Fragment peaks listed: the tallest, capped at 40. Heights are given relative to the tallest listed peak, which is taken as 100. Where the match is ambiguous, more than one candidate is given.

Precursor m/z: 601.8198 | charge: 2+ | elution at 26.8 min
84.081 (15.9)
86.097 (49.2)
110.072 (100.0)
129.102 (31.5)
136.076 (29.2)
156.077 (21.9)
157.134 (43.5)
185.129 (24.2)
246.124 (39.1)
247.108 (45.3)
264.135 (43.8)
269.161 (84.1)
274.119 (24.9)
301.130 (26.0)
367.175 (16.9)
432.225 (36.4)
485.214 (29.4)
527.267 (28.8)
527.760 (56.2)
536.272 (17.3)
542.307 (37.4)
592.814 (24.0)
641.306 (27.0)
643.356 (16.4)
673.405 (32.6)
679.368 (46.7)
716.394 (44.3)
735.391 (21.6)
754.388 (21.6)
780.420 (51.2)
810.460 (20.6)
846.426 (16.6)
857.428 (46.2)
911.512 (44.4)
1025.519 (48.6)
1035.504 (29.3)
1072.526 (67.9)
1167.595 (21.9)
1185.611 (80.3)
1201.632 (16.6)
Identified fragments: 269.161 (y2+ +HL), 432.225 (y3+ +Y), 673.405 (y5+ +KI), 810.460 (y6+ +H), 911.512 (y7+ +T), 536.272 (b8++), 274.119 (b2-H2O+), 641.306 (b5-NH3+), 754.388 (b6-NH3+), 527.267 (b8-H2O++), 527.760 (b8-NH3++), 264.135 (a2+), 592.814 (parent-H2O++), 301.130 (internal YH), 542.307 (internal HKIY), 84.081 (imm. K-NH3), 86.097 (imm. L/I), 110.072 (imm. H), 136.076 (imm. Y)
Peptide: QYTHKIYHL
Confidence in the match: very strong
Chemical formula: C57H83N15O14
Theoretical neutral mass: 1201.6244 Da
Precursor error: +0.5 ppm
Matched intensity: 49%
Bond coverage: 6 of 8
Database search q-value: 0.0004
Neutral mass: 1201.625 Da

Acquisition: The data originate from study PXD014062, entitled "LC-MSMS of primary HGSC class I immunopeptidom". The sample was obtained from Homo sapiens. The sample: material: ovarian tumor tissue; clinical group: high-grade serous ovarian carcinoma; extract: MHC class I immunoprecipitated peptides (W6/32). Note that the peptides were measured with no protease digestion. Spectra from Q Exactive HF.